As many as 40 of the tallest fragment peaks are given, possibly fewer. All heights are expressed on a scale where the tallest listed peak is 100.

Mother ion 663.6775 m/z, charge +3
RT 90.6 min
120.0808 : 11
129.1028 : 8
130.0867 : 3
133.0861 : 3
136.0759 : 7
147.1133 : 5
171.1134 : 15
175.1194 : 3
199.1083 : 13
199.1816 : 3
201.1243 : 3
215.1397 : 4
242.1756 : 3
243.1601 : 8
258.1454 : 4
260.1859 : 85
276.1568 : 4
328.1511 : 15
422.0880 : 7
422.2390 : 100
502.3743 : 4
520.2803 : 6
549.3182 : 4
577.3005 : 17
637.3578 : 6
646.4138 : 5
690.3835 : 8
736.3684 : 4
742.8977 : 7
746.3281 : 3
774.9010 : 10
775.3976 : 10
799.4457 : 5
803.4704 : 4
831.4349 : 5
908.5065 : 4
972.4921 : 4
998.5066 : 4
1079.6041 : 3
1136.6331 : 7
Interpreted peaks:
147.11,y1
276.16,y2
520.28,y4
577.30,y5
690.38,y6
803.47,y7
1136.63,y10
637.36,y11^2
774.90,y14^2
831.43,y15^2
199.11,b2
328.15,b3
129.10,y1-H2O
130.09,y1-NH3
258.15,y2-H2O
742.90,y14-CH4SO^2
799.45,y15-CH4SO^2
171.11,a2
120.08,immonium F
136.08,immonium Y
775.40,y14^2 isotope
Suggested sequence: [+27.9949]-GLEIGM[+15.9949]AHGYLLLGPFEK
Estimated probability: 0.85
Lower-ranked matches: anything else (0.15)
PTMs: formylation on the N-terminus and oxidation on M6; Calculated mass: 1988.0077 Da; Mass error: +1.5 ppm; Matched intensity: 40%; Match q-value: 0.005; Measured neutral mass: 1988.011 Da; Order not fixed by the main ion series: G1-L2, G5-A7, G9-L11, P15-F16

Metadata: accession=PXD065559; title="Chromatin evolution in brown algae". The sample was digested using trypsin. Peptides were fragmented with HCD.